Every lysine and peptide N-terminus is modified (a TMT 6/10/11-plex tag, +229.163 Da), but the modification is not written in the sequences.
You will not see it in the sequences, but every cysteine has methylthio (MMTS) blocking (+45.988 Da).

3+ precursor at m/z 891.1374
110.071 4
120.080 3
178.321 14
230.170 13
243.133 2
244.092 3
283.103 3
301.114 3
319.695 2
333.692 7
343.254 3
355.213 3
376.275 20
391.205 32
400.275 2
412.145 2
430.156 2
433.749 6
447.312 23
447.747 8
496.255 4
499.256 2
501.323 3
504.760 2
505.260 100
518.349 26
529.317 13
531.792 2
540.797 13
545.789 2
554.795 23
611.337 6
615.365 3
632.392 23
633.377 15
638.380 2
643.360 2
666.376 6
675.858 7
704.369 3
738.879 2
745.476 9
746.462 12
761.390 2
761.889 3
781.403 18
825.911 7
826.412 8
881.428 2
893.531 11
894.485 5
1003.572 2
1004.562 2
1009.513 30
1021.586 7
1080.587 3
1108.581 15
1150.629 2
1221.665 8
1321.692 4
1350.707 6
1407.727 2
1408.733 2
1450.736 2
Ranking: {"LGEHN[Deamidated]INVLEGNEQFVNSAK": "90%"}
Modified residues: deamidation on N5
Calculated monoisotopic mass: 2670.4019 Da
Matched intensity: 31%
Measured neutral mass: 2670.390 Da
Residues the ladder does not order: N7-S18
Interpreted peaks: 110.071 imm(H); 120.080 imm(F); 230.170 intact tag; 283.103 EGN-H2O internal; 301.114 EGN internal; 333.692 b(4)++; 343.254 b(1); 376.275 y(1); 391.205 b(5)++; 400.275 b(2); 430.156 EGNE internal; 447.312 y(2); 447.747 b(6)++; 496.255 b(7)-NH3++; 501.323 a(3); 529.317 b(3); 545.789 b(8)-NH3++; 638.380 a(4); 666.376 b(4); 781.403 b(5); 894.485 b(6); 1004.562 y(7)-H2O

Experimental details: The sample originates from Mus musculus. The sample: strain: C57BL/6J; material: quadriceps muscle; extract: TiO2 phosphopeptide enrichment (acetyl-lysine flow-through); sex: female; mixed groups: young, aged, aged + Corylin, pooled reference. Digest: trypsin. Instrument for these spectra: Orbitrap Fusion Lumos.